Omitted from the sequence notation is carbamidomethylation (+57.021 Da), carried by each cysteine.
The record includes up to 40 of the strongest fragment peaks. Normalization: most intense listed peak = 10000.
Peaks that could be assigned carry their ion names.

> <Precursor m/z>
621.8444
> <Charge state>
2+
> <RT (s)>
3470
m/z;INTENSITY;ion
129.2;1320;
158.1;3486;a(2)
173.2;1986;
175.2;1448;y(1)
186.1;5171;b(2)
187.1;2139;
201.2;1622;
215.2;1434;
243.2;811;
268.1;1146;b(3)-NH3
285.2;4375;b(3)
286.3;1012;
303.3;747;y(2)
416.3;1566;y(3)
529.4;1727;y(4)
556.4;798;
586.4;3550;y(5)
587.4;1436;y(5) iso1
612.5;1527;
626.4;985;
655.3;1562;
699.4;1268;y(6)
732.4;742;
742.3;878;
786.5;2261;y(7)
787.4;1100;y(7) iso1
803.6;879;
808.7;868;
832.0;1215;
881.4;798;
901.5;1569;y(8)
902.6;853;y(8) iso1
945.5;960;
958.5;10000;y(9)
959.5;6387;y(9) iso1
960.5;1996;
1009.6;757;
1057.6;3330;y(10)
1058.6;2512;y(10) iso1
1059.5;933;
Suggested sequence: NAVGDSLGILQR
Match probability: 0.99
Mods: none; Elemental formula: C52H91N17O18; Calculated monoisotopic mass: 1241.6728 Da; Precursor mass error: +1.2 ppm; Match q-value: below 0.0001; Measured neutral mass: 1241.674 Da

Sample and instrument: The sample was prepared from Mus musculus. The sample was digested using trypsin. Fragmentation: HCD; instrument: Orbitrap Fusion Lumos. Fragment tolerance: 0.5 m/z.